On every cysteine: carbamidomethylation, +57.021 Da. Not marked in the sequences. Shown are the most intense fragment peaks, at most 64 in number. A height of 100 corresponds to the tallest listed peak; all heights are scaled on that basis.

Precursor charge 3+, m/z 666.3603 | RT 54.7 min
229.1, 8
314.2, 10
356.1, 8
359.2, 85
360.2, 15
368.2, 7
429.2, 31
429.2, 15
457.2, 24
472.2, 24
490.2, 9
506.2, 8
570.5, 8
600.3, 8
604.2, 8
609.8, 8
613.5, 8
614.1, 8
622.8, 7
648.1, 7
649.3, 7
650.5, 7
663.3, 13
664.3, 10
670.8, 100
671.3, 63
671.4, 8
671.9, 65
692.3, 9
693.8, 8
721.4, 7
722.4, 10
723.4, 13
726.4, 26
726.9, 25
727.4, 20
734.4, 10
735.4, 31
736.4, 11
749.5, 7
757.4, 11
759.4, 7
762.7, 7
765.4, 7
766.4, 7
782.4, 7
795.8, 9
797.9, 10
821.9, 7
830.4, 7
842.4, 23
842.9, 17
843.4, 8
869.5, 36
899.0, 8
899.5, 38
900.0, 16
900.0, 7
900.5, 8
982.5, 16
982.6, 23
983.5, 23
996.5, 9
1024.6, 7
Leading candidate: SILDVEPNFFIHIIPDK
Match probability: 99%
Mods: none; Theoretical neutral mass: 1996.0670 Da; Explained intensity: 39%; Backbone bonds with an ion: 10 of 16; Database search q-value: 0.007; Measured neutral mass: 1996.059 Da
Peaks accounted for: y11++ 670.8, y3 359.2, y15++ 899.5, y12++ 735.4, b4 429.2, a7 or y12-H2O++ 726.4, y4 472.2, y8 982.6, y14++ 842.4, y3 isotope 360.2, b3 314.2, y6 722.4, y10++ 622.8

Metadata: organism=Euglena gracilis. Sample conditions: strain: NIES-48; material: cells; treatment: anaerobic (sealed, dark, no shaking, 2 days); medium: nitrogen-free modified Cramer-Myers medium pH 3.5; extract: K-epsilon-GG ubiquitin remnant peptide enrichment; method: timsTOF HT, 60 min gradient, DDA. Enzyme used for proteolysis: trypsin. Fragment m/z values are accurate only to about 0.5.